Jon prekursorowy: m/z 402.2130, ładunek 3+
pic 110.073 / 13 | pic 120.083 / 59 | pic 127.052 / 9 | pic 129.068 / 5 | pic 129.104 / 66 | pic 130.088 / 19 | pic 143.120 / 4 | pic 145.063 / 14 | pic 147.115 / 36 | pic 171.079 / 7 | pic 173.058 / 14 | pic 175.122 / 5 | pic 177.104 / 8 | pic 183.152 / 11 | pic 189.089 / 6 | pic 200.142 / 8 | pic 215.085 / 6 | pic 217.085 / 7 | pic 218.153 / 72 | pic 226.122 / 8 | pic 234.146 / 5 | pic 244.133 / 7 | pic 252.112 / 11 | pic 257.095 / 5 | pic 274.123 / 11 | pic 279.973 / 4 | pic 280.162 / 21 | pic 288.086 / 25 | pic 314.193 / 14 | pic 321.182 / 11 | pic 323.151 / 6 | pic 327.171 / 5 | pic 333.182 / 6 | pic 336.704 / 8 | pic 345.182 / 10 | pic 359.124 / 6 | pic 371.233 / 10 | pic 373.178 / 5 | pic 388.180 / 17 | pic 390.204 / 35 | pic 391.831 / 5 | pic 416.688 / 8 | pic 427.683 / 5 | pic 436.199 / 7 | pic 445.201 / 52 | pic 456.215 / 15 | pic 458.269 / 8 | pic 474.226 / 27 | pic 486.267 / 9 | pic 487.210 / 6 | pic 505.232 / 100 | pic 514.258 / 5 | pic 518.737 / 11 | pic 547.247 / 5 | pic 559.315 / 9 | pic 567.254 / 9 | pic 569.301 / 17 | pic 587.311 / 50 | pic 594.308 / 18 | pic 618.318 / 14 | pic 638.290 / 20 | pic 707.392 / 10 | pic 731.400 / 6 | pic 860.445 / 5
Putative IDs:
1. TDKELIDGDAK | 99%
Modifications: none
Theoretical neutral mass: 1203.5983 Da
Intensity explained: 59%
Backbone bonds with an ion: 9 of 10
Order taken from the database: T1-D2
Assigned peaks:
pic 110.073 / 13 "n/a" | pic 120.083 / 59 "n/a" | pic 127.052 / 9 "n/a" | pic 129.068 / 5 "n/a" | pic 129.104 / 66 "y1-H2O" | pic 130.088 / 19 "y1-NH3" | pic 143.120 / 4 "n/a" | pic 145.063 / 14 "DG-CO internal" | pic 147.115 / 36 "y1" | pic 171.079 / 7 "n/a" | pic 173.058 / 14 "DG internal" | pic 175.122 / 5 "n/a" | pic 177.104 / 8 "n/a" | pic 183.152 / 11 "n/a" | pic 189.089 / 6 "a2" | pic 200.142 / 8 "y2-H2O" | pic 215.085 / 6 "n/a" | pic 217.085 / 7 "b2" | pic 218.153 / 72 "y2" | pic 226.122 / 8 "n/a" | pic 234.146 / 5 "n/a" | pic 244.133 / 7 "DK internal" | pic 252.112 / 11 "n/a" | pic 257.095 / 5 "n/a" | pic 274.123 / 11 "n/a" | pic 279.973 / 4 "n/a" | pic 280.162 / 21 "n/a" | pic 288.086 / 25 "DGD internal" | pic 314.193 / 14 "n/a" | pic 321.182 / 11 "n/a" | pic 323.151 / 6 "n/a" | pic 327.171 / 5 "b3-H2O" | pic 333.182 / 6 "y3" | pic 336.704 / 8 "n/a" | pic 345.182 / 10 "b3" | pic 359.124 / 6 "DGDA internal" | pic 371.233 / 10 "KEL internal" | pic 373.178 / 5 "y4-NH3" | pic 388.180 / 17 "n/a" | pic 390.204 / 35 "y4" | pic 391.831 / 5 "n/a" | pic 416.688 / 8 "n/a" | pic 427.683 / 5 "n/a" | pic 436.199 / 7 "n/a" | pic 445.201 / 52 "n/a" | pic 456.215 / 15 "b4-H2O" | pic 458.269 / 8 "n/a" | pic 474.226 / 27 "b4" | pic 486.267 / 9 "y9-NH3 2+" | pic 487.210 / 6 "n/a" | pic 505.232 / 100 "y5" | pic 514.258 / 5 "n/a" | pic 518.737 / 11 "n/a" | pic 547.247 / 5 "n/a" | pic 559.315 / 9 "a5" | pic 567.254 / 9 "n/a" | pic 569.301 / 17 "b5-H2O" | pic 587.311 / 50 "b5" | pic 594.308 / 18 "n/a" | pic 618.318 / 14 "y6" | pic 638.290 / 20 "n/a" | pic 707.392 / 10 "n/a" | pic 731.400 / 6 "y7" | pic 860.445 / 5 "y8"

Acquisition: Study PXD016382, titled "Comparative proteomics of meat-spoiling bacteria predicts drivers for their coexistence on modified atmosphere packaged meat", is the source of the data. Recorded for this sample: material: bacterial cells; medium: meat simulation medium; time: exponential growth phase. Protease for the digest: trypsin. Which instrument and fragmentation? Q Exactive HF-X and HCD.